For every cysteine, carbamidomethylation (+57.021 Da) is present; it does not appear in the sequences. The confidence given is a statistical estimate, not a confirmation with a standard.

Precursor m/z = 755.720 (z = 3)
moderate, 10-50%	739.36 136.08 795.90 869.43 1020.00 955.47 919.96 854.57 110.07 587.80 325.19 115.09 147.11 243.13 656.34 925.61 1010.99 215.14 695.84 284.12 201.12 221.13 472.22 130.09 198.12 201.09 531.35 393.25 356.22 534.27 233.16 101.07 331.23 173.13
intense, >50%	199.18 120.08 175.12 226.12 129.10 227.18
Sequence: LLEATFLSSEAANVRELMDR, 99%
PTMs: none
Molecular formula: C97H161N27O33S
Calculated mass: 2264.1471 Da
Matched intensity: 61%
Bonds covered: 10 of 19
Protein: Tumor necrosis factor alpha-induced protein 2 (TNFAIP2, Q03169)
Residues: 315-334
Species: Homo sapiens
Residues whose order the peaks leave open: S9-E10, A11-E16, L17-D19
Fragment ions:
120.08	immonium F
173.13	int LS-CO
175.12	y1
199.18	a2
201.09	int EA
201.12	int LS
215.14	int LE-CO
227.18	b2
243.13	int LE
356.22	b3
534.27	y4
587.80	y10 2+
695.84	y12 2+
739.36	y13 2+
795.90	y14 2+
869.43	y15 2+
919.96	y16 2+
955.47	y17 2+
1010.99	y18-H2O 2+
1020.00	y18 2+

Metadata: Sample source (organism): Homo sapiens. The sample: material: primary fibroblasts; treatment: interleukin 1-beta; extract: cytoplasmic fraction; method: Q Exactive, data-dependent, label-free. The peptides come from proteins digested with trypsin. Fragmentation = HCD.